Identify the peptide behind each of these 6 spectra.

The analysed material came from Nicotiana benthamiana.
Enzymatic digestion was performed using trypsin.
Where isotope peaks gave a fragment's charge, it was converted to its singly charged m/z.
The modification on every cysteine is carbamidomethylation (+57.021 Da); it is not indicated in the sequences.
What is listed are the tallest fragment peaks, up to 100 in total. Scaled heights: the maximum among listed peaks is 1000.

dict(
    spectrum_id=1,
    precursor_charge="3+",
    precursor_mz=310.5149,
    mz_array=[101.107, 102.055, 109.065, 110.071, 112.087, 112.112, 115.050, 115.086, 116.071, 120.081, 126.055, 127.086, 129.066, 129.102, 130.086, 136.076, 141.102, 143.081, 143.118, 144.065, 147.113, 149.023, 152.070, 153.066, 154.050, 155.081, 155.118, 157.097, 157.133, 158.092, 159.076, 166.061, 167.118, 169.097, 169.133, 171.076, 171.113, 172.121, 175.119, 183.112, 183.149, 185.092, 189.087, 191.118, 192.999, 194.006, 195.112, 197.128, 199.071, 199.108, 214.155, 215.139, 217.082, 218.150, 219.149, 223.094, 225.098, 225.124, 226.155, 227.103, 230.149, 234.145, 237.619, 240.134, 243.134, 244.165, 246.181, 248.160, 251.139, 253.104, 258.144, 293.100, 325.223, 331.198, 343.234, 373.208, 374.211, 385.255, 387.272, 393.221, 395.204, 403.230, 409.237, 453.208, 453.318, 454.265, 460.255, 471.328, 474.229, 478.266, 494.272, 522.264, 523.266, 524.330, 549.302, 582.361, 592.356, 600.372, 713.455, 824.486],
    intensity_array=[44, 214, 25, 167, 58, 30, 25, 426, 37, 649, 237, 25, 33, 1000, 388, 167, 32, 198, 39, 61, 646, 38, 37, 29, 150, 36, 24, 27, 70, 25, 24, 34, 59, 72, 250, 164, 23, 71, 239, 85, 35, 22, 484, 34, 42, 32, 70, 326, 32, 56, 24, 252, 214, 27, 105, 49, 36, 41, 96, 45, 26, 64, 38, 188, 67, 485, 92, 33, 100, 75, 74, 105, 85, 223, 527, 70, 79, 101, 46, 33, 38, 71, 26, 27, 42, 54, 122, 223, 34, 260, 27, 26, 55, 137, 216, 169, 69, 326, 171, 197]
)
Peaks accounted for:
immonium K: 101.107
immonium E: 102.055
y1-H2O: 129.102
y1-NH3: 130.086
y1: 147.113
y3^2: 172.121
a2: 189.087
b2-H2O: 199.071
b2: 217.082
y2: 246.181
y3-H2O: 325.223
y3: 343.234
y4-H2O: 453.318
internal EKPV: 454.265
y4: 471.328
y5-H2O: 582.361
y5: 600.372
y6: 713.455
y7-H2O: 824.486
Suggested sequence: SELEKPVK, near certain
Modified residues: none; Error: -0.1 ppm; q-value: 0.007; Measured neutral mass: 928.523 Da

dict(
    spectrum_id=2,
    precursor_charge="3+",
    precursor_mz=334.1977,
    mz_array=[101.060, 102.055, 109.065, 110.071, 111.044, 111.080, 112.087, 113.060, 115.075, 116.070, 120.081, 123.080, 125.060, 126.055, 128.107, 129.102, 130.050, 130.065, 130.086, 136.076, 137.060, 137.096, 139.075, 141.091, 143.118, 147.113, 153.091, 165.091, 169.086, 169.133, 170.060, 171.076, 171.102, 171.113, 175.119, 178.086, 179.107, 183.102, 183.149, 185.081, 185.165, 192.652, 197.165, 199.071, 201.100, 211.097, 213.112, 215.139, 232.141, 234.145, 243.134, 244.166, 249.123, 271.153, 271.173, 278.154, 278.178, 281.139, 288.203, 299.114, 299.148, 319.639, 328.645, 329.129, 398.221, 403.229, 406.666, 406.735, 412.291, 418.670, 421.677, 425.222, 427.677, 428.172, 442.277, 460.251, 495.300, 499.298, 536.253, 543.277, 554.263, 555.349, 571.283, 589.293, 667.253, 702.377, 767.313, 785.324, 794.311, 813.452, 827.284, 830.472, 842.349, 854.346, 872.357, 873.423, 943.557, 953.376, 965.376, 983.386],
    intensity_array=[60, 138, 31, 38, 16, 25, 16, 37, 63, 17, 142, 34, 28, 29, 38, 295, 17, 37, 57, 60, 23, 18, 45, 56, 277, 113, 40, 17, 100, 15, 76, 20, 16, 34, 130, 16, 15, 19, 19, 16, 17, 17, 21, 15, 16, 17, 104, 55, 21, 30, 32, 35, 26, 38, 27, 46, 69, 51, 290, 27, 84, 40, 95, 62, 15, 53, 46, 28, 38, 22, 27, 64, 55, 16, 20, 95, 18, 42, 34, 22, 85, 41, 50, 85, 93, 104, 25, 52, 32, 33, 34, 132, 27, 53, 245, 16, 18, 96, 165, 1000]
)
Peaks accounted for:
immonium E: 102.055
immonium R-NH3: 112.087
a2: 143.118
b2: 171.113
y1: 175.119
b5^2: 271.173
y2: 288.203
y3: 403.229
y7-H2O^2: 406.735
b4: 412.291
y4: 460.251
y5-H2O: 571.283
y5: 589.293
y6: 702.377
y7-NH3: 813.452
y7: 830.472
y8: 943.557
Suggested sequence: GLKLEGDLR, near certain
Modified residues: none; Error: -0.0 ppm; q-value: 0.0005; Measured neutral mass: 999.571 Da

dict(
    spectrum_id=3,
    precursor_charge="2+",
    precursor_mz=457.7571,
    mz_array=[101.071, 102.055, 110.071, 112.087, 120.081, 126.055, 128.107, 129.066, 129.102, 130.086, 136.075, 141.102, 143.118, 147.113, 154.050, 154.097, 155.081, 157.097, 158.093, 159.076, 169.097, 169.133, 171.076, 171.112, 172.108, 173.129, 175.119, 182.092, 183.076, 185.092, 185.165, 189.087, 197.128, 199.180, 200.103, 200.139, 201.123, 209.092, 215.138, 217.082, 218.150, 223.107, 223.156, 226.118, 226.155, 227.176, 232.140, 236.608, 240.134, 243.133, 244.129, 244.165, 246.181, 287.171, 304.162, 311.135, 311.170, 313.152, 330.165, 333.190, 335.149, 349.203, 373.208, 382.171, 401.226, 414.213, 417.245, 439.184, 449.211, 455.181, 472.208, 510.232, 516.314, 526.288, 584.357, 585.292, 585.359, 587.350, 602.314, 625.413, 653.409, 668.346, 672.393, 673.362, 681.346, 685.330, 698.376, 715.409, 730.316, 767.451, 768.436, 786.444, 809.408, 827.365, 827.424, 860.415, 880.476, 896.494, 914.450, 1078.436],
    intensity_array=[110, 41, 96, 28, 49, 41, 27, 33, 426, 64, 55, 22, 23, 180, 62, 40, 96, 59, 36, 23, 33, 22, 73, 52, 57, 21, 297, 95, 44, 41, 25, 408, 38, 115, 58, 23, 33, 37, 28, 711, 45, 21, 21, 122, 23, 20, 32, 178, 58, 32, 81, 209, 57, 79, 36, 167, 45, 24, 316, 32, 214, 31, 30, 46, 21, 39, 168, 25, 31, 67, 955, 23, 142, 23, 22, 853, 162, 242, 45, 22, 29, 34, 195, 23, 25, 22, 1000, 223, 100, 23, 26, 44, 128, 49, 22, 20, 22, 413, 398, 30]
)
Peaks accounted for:
a1: 101.071
immonium E: 102.055
immonium R-NH3: 112.087
y1-NH3: 158.093
a2: 172.108
y1: 175.119
b2-H2O: 182.092
b2-NH3: 183.076
b2: 200.103
y2: 304.162
b3-NH3: 311.135
y6-H2O^2: 349.203
b4-NH3: 382.171
y3: 417.245
y4: 516.314
y5: 587.350
y6-NH3: 698.376
y6: 715.409
y7-H2O: 768.436
y7: 786.444
Suggested sequence: QAQAVLER, near certain
Modified residues: none; Error: +1.7 ppm; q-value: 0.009; Measured neutral mass: 913.500 Da

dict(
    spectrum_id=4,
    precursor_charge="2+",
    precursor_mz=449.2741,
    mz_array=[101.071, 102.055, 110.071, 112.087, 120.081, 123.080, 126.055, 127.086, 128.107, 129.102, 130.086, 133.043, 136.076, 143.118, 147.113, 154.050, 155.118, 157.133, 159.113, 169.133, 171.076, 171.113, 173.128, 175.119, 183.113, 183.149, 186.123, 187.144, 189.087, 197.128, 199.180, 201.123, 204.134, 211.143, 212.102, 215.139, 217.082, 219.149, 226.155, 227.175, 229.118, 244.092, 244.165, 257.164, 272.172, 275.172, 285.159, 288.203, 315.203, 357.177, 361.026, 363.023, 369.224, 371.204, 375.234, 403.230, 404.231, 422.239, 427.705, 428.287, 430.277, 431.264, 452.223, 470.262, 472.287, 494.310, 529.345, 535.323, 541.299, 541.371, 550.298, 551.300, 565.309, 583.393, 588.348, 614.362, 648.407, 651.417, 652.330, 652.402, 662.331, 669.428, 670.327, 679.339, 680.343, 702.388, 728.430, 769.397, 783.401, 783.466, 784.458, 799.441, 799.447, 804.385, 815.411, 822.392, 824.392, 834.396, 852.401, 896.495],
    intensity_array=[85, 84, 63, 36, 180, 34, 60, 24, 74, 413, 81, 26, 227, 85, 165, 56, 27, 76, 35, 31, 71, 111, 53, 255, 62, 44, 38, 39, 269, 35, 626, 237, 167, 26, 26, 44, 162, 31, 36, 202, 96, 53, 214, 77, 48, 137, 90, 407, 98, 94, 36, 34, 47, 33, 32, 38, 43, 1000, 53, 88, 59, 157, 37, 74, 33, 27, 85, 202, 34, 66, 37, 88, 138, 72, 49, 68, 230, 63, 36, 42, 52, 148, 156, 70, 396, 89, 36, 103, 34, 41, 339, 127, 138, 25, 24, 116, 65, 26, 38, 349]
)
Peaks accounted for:
immonium Q: 101.071
y1-H2O: 129.102
y1-NH3: 130.086
y1: 147.113
a2: 201.123
y2-H2O: 226.155
b2: 229.118
y2: 244.165
y3: 315.203
b3: 357.177
y4: 428.287
b4: 470.262
y5: 541.371
y6-NH3: 652.402
y6: 669.428
y7: 784.458
Suggested sequence: IDQILAPK, near certain
Modified residues: none; Error: +0.6 ppm; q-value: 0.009; Measured neutral mass: 896.534 Da

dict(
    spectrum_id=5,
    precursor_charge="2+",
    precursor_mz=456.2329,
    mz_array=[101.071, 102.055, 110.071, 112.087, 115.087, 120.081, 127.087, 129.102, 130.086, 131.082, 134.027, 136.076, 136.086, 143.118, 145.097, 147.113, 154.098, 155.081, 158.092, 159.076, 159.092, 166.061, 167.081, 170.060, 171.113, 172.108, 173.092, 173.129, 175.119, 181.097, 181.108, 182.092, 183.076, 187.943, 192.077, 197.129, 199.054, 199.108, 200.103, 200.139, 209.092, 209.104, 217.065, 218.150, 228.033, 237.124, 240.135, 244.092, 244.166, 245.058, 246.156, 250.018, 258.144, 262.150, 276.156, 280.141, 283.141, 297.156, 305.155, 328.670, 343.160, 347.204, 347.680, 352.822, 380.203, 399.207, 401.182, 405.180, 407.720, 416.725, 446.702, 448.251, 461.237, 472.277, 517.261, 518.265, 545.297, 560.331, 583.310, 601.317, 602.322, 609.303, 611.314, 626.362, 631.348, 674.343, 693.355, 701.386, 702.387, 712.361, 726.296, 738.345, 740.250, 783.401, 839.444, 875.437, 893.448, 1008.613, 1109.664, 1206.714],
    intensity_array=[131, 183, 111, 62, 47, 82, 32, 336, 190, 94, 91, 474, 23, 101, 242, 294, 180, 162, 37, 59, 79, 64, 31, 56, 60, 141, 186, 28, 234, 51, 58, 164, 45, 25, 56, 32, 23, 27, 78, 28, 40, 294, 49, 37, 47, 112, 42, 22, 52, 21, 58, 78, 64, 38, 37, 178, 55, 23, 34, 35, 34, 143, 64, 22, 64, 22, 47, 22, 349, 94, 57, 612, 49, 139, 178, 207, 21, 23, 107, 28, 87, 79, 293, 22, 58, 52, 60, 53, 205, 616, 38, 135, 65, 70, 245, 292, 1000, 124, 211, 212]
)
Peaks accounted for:
a1: 101.071
immonium R-NH3: 112.087
immonium Y: 136.076
y1-NH3: 158.092
a2: 172.108
y1: 175.119
b2-H2O: 182.092
b2-NH3: 183.076
b2: 200.103
y2: 246.156
b3-H2O: 283.141
y5-H2O^2: 297.156
y3: 347.204
y6-H2O^2: 347.680
y4: 448.251
y5: 611.314
y6: 712.361
y7: 783.401
Suggested sequence: QATYTTAR, near certain
Modified residues: none; Error: +0.4 ppm; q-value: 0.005; Measured neutral mass: 910.451 Da

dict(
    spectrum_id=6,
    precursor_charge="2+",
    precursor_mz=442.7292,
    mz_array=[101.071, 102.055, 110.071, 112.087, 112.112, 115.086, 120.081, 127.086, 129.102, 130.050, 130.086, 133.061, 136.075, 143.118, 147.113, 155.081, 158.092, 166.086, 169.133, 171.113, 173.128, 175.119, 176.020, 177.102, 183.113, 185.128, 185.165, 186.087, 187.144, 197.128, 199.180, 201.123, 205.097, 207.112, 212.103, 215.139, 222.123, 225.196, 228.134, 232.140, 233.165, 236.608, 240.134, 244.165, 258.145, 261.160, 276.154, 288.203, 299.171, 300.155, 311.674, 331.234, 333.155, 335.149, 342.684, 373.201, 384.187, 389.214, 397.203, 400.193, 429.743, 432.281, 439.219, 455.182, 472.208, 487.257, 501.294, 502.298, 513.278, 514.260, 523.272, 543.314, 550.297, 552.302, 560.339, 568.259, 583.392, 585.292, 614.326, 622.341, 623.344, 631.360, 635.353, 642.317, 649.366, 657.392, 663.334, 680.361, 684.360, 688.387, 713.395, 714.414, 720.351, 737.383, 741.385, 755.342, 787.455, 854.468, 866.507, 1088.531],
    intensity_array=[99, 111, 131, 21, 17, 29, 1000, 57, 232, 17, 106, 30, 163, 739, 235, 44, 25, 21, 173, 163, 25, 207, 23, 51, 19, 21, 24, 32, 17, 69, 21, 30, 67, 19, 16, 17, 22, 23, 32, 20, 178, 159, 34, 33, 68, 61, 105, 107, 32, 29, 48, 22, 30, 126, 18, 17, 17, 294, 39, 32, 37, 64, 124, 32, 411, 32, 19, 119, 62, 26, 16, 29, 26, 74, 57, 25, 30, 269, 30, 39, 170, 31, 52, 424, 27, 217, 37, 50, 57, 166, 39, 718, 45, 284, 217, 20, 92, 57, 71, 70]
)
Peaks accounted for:
immonium Q: 101.071
immonium E: 102.055
immonium F: 120.081
y1-H2O: 129.102
y1-NH3: 130.086
immonium Y: 136.075
y1: 147.113
a2: 177.102
b2: 205.097
y2-H2O: 258.145
y2: 276.154
internal GQI: 299.171
b3: 333.155
y3: 439.219
y4: 552.302
y5-NH3: 663.334
y5: 680.361
y6-NH3: 720.351
y6: 737.383
Suggested sequence: FGQIYEK, very likely
Modified residues: none; Error: -0.1 ppm; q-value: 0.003; Measured neutral mass: 883.444 Da